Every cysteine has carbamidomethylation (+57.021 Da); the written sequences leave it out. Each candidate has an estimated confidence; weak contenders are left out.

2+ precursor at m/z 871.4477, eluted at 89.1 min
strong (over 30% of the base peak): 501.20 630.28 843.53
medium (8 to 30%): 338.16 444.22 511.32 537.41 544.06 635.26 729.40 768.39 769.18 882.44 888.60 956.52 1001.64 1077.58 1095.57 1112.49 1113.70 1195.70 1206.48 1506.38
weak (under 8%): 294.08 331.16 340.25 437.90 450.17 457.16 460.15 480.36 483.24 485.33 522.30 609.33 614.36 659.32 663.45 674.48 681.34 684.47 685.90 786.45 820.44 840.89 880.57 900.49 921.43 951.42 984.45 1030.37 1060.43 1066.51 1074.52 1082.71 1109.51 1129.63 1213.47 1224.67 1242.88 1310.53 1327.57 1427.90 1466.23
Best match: IDSVNEQLNVEPQTR - 99%
Modifications: none
Matched intensity: 50%
Bonds covered: 6 of 14
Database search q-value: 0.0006
Measured neutral mass: 1740.881 Da
Peak assignments: 483.24 y(4)-H2O+, 501.20 y(4)+, 511.32 b(5)-H2O+, 630.28 y(5)+, 729.40 y(6)+, 768.39 b(7)-H2O+, 786.45 b(7)+, 843.53 y(7)+, 882.44 b(8)-NH3+, 956.52 y(8)+, 1066.51 y(9)-H2O+, 1095.57 b(10)-NH3+, 1112.49 b(10)+, 1224.67 b(11)-NH3+, 1327.57 y(11)+

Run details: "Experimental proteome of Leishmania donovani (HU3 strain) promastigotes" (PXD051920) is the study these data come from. This one is from Leishmania donovani. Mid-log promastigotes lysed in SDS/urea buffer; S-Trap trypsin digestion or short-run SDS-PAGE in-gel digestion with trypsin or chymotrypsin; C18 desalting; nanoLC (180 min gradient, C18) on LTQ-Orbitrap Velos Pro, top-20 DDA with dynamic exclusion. Experimental condition: strain: HU3; material: promastigote cells; time: mid-logarithmic growth phase; medium: RPMI with 10% fetal bovine serum and hemin. Protease for the digest: trypsin. Acquisition was done on LTQ Orbitrap Velos. Fragment masses are of low resolution, good to about 0.5 m/z.